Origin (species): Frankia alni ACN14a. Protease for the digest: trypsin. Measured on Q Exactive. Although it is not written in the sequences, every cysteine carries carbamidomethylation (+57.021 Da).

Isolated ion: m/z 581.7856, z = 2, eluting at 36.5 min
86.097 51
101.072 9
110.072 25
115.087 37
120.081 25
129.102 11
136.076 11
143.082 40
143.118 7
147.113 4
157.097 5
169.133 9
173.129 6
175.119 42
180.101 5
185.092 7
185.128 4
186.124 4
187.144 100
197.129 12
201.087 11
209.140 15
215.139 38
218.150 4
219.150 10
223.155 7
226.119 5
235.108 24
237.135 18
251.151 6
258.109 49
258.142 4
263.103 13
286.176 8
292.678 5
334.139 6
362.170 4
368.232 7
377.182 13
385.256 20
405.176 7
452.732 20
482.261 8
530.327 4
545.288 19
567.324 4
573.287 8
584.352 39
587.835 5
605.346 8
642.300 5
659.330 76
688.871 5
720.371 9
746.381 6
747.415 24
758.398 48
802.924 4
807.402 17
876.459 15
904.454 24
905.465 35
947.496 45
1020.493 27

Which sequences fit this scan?
AADFVNCPLR [0.99]

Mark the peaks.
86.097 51 L/I immonium
101.072 9 none
110.072 25 none
115.087 37 a2
120.081 25 F immonium
129.102 11 none
136.076 11 none
143.082 40 b2
143.118 7 none
147.113 4 none
157.097 5 none
169.133 9 none
173.129 6 none
175.119 42 y1
180.101 5 none
185.092 7 none
185.128 4 none
186.124 4 none
187.144 100 none
197.129 12 none
201.087 11 none
209.140 15 none
215.139 38 none
218.150 4 none
219.150 10 none
223.155 7 none
226.119 5 none
235.108 24 internal-DF-CO
237.135 18 none
251.151 6 none
258.109 49 b3
258.142 4 none
263.103 13 internal-DF
286.176 8 none
292.678 5 none
334.139 6 internal-ADF
362.170 4 internal-DFV
368.232 7 y3-NH3
377.182 13 a4
385.256 20 y3
405.176 7 b4
452.732 20 none
482.261 8 none
530.327 4 none
545.288 19 y4
567.324 4 none
573.287 8 none
584.352 39 none
587.835 5 none
605.346 8 none
642.300 5 y5-NH3
659.330 76 y5
688.871 5 none
720.371 9 none
746.381 6 none
747.415 24 none
758.398 48 y6
802.924 4 none
807.402 17 none
876.459 15 none
904.454 24 none
905.465 35 y7
947.496 45 none
1020.493 27 y8
Another precursor seems to contribute: TLAEYPQIAR, charge 2, m/z 581.32; its peaks: b2 215.139, b3 286.176, y5 584.352, y6 747.415, y7 876.459, y8 947.496